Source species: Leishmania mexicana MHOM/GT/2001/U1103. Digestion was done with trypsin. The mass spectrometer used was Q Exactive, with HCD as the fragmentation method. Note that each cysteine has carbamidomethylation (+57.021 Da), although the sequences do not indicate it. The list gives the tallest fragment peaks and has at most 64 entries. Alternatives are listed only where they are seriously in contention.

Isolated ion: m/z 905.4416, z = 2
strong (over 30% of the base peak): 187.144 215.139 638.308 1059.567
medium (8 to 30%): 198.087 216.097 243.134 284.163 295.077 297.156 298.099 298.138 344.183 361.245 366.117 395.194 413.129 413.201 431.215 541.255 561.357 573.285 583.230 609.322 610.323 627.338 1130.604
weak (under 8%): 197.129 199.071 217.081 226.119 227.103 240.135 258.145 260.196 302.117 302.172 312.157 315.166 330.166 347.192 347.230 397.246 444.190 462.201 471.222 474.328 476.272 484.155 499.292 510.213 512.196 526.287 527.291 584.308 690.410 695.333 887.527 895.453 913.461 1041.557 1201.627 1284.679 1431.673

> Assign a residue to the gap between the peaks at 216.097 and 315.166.
The gap amounts to 99.069; the matching residue is valine (V) at residue mass 99.068.

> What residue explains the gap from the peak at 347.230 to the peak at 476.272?
The step is 129.042; glutamate (E) has residue mass 129.043 and matches it.

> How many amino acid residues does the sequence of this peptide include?
It has 17 residues.

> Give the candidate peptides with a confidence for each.
NTVM[+15.9949]M[+15.9949]AAPGTSQLESLK (high)

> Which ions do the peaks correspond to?
198.087 b2-18 | 199.071 b2-17 | 216.097 b2 | 226.119 internal APG | 240.135 internal AAP | 260.196 y2 | 297.156 b3-18 | 298.138 b3-17 | 312.157 internal LES-18 | 315.166 b3 | 330.166 internal LES | 347.230 y3 | 366.117 internal M[+15.9949]M[+15.9949]A | 444.190 b4-18 | 462.201 b4 | 471.222 internal PGTSQ | 476.272 y4 | 584.308 internal PGTSQL | 1041.557 y10-18 | 1059.567 y10 | 1130.604 y11 | 1284.679 y13-64

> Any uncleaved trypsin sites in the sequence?
No.

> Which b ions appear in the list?
b2, b3 and b4.

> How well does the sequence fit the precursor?
The error is +2.1 ppm relative to the theoretical m/z of 905.4397.